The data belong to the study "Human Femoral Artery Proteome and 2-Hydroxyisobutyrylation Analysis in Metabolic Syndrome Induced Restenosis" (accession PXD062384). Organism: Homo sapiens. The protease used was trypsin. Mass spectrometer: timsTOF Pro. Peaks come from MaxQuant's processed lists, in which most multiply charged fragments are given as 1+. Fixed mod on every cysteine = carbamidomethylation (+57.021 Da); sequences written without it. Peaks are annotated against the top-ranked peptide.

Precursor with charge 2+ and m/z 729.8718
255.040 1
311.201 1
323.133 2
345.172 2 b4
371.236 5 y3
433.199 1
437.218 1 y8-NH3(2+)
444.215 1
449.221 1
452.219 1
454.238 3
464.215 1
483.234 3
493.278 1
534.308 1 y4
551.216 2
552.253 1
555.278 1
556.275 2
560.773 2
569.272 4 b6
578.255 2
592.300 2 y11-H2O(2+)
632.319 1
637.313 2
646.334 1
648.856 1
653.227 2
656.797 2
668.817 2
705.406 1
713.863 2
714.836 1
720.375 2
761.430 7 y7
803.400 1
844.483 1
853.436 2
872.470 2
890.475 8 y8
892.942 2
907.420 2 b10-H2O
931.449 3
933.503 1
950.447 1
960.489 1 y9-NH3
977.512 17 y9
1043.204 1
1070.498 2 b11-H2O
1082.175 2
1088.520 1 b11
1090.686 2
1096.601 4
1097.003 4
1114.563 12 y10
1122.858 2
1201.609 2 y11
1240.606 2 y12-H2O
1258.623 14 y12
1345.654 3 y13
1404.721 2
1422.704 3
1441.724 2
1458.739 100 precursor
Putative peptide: LSGSHSQ(+0.98)GVAYPVR
Reliability: confident, 99%
Elemental formula: C63H99N19O21
Error: +1.9 ppm
Explained intensity: 70%
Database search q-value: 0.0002
Species: Homo sapiens
Observed mass: 1457.729 Da